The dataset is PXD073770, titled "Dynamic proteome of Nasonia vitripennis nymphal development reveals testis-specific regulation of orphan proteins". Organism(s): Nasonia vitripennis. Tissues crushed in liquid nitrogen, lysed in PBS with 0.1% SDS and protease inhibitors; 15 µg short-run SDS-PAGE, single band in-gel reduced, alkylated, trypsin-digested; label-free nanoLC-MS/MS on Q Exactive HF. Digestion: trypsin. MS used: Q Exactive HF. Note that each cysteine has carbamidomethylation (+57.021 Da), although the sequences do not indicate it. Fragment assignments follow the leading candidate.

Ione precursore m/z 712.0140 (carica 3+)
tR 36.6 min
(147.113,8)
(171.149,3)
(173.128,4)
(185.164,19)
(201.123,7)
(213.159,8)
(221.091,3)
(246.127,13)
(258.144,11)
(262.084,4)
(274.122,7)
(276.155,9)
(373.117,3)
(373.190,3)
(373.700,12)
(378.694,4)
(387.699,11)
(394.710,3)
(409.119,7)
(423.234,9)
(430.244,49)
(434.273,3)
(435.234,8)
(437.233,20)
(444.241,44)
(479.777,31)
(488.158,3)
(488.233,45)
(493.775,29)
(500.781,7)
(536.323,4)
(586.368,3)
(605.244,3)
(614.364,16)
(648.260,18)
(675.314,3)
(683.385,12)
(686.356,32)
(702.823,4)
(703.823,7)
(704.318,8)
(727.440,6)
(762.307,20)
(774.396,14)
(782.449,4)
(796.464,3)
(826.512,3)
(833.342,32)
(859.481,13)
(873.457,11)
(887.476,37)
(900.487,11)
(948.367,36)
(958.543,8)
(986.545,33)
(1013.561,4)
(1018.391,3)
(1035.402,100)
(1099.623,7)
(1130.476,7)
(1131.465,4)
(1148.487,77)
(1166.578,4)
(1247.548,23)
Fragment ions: [(147.113, "y1 +K"), (276.155, "y2 +E"), (488.233, "y4 +PD"), (648.260, "y5 +C"), (762.307, "y6 +N"), (833.342, "y7 +A"), (948.367, "y8 +D"), (1035.402, "y9 +S"), (1148.487, "y10 +L"), (1247.548, "y11 +V"), (614.364, "b5"), (774.396, "b6 +C"), (387.699, "b6(2+)"), (887.476, "b7 +I"), (444.241, "b7(2+)"), (986.545, "b8 +V"), (493.775, "b8(2+)"), (1099.623, "b9 +L"), (258.144, "y2-H2O"), (1130.476, "y10-H2O"), (1131.465, "y10-NH3"), (378.694, "b6-H2O(2+)"), (435.234, "b7-H2O(2+)"), (586.368, "a5"), (859.481, "a7"), (958.543, "a8"), (173.128, "internal TV-CO"), (185.164, "internal IV-CO"), (201.123, "internal TV"), (213.159, "internal IV"), (246.127, "internal CI-CO"), (274.122, "internal CI"), (373.117, "internal CPD"), (373.190, "internal VCI")]
Peptide matches:
1. RKETVCIVLSDANCPDEK: 99%
Modified residues: only the fixed ones
Chemical formula: C87H148N26O32S2
Calculated monoisotopic mass: 2133.0194 Da
Error: +0.3 ppm
Explained intensity: 71%
Source protein: vesicle-fusing ATPase (A0A7M7G6V3)
Protein positions: 62-79
Taxon: Nasonia vitripennis